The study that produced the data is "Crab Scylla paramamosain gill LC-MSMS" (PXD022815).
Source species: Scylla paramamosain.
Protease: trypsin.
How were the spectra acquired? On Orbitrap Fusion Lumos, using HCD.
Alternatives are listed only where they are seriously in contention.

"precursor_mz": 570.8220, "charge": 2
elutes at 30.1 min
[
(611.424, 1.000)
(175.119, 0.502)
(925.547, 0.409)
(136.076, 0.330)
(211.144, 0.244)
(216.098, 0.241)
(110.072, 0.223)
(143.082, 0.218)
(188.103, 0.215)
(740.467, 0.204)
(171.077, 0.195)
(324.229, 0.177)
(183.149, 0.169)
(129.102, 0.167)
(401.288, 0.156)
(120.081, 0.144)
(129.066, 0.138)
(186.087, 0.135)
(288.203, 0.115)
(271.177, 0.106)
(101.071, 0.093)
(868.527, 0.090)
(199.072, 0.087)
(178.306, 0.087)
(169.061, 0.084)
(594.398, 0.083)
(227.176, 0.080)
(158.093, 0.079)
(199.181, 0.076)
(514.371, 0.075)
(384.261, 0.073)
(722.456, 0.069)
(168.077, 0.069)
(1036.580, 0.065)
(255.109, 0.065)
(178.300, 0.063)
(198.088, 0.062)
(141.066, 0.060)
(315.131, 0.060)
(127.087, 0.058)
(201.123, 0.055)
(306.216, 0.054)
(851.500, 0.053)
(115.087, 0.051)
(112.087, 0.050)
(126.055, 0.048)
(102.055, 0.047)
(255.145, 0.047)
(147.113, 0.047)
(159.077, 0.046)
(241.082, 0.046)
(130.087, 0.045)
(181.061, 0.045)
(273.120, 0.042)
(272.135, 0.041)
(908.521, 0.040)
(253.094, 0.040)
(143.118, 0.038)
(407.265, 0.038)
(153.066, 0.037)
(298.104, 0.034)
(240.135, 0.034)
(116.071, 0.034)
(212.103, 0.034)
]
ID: NTGQEPIILR (0.99)
PTMs: none
Elemental formula: C49H85N15O16
Error: -0.4 ppm
Bonds covered: 8 of 9
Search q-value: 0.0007
Protein: RNA helicase (O3P69_009134, A0AAW0TAG5)
Location: 98-107
Species: Scylla paramamosain
Precursor neutral mass: 1139.629 Da
Residues whose order the peaks leave open: N1-T2
Identified fragments: 101.071 Q immonium; 102.055 E immonium; 112.087 R-NH3 immonium; 141.066 int. TG-H2O; 158.093 y1-NH3; 159.077 int. TG; 175.119 y1; 183.149 int. PI-CO; 186.087 int. GQ; 188.103 a2; 198.088 b2-H2O; 199.072 b2-NH3; 199.181 int. II-CO; 211.144 int. PI; 216.098 b2; 227.176 int. II; 255.109 b3-H2O; 271.177 y2-NH3; 273.120 b3; 288.203 y2; 306.216 y5++; 315.131 int. GQE; 324.229 int. PII; 384.261 y3-NH3; 401.288 y3; 514.371 y4; 594.398 y5-NH3; 611.424 y5; 722.456 y6-H2O; 740.467 y6; 851.500 y7-NH3; 868.527 y7; 908.521 y8-NH3; 925.547 y8